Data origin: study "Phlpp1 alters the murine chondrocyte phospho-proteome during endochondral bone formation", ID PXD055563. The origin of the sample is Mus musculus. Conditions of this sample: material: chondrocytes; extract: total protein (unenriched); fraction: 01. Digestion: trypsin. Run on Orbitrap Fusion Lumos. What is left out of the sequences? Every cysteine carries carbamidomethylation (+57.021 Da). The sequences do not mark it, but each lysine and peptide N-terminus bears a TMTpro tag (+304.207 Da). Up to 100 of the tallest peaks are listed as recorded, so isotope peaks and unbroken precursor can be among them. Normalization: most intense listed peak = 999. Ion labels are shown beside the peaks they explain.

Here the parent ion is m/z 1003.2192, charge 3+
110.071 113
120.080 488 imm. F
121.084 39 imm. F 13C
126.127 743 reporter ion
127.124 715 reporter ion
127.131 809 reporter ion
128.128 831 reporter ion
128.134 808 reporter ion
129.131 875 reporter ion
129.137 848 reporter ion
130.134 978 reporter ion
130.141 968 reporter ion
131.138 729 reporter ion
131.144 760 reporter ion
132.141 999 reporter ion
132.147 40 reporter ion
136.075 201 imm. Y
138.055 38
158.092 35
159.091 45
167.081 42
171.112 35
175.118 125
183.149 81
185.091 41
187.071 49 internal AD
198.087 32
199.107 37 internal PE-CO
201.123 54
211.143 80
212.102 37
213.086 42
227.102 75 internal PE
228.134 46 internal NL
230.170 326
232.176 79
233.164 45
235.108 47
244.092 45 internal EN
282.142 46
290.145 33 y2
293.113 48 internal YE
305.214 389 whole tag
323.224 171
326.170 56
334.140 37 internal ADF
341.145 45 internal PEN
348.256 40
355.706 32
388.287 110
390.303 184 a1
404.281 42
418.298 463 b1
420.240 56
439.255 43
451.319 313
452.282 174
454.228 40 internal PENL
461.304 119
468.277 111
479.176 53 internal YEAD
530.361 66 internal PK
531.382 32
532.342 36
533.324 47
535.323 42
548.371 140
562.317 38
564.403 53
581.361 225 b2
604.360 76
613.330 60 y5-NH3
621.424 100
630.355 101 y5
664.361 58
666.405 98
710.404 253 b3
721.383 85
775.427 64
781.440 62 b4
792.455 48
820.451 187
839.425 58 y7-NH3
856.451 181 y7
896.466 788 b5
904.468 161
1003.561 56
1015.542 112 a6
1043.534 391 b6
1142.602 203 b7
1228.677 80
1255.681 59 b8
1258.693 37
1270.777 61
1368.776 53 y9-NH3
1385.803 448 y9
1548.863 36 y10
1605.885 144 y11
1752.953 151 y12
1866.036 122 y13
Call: LYEADFVLFGYPKPENLLRD (almost certain)
Mass error: +0.2 ppm
Share of listed intensity explained: 79%
Bond coverage: 14 of 19
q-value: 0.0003
Source protein: Carbohydrate sulfotransferase 12 (Chst12, Q99LL3)
Location: 400-419
Taxon: Mus musculus
Stretches of unproven order: P12-K13, P14-E15, N16-L18, R19-D20